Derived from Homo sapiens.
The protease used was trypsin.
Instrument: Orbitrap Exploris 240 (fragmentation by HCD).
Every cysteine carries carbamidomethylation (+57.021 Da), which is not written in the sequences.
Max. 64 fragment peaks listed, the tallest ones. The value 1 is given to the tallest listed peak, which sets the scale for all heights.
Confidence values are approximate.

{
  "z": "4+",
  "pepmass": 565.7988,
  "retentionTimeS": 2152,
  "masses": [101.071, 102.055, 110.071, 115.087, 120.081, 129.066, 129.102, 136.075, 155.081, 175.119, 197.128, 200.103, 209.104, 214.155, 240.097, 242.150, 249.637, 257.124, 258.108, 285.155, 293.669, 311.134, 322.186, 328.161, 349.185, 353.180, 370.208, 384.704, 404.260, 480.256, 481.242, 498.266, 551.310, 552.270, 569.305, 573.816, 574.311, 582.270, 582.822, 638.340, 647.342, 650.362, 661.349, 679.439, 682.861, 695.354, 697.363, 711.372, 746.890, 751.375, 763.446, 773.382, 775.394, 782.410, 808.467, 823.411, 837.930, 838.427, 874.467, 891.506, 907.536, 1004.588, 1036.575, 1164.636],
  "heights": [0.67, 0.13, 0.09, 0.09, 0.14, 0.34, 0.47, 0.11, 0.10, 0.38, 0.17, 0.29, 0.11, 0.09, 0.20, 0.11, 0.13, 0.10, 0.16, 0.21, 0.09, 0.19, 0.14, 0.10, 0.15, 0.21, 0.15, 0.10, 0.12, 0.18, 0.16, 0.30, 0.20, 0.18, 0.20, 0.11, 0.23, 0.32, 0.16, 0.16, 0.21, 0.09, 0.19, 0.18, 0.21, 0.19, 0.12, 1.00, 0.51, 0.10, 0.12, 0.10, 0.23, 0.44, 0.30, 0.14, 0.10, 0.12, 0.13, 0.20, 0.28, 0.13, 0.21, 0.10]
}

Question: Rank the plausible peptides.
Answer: QLQQAQAAGAEQEVEKFTKR
Certainty: 0.99

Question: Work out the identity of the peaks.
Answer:
175.12  y1
404.26  y3
808.47  y6
907.54  y7
1036.58  y8
1164.64  y9
582.82  y9^2
647.34  y10^2
682.86  y11^2
711.37  y12^2
746.89  y13^2
782.41  y14^2
242.15  b2
370.21  b3
498.27  b4
569.31  b5
697.36  b6
573.82  y9-18^2
574.31  y9-17^2
638.34  y10-18^2
837.93  y15-17^2
353.18  b3-17
480.26  b4-18
481.24  b4-17
751.38  b7-17
101.07  a1
214.16  a2
129.07  int(AG)
200.10  int(QA)
240.10  int(EQ-18)
257.12  int(QQ)
258.11  int(EQ)
328.16  int(QQA)
102.06  imm(E)
120.08  imm(F)
838.43  y15-17^2+i

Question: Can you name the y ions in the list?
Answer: y1, y3, y6, y7, y8, y9, y10, y11, y12, y13 and y14.

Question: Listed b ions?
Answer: b2, b3, b4, b5 and b6.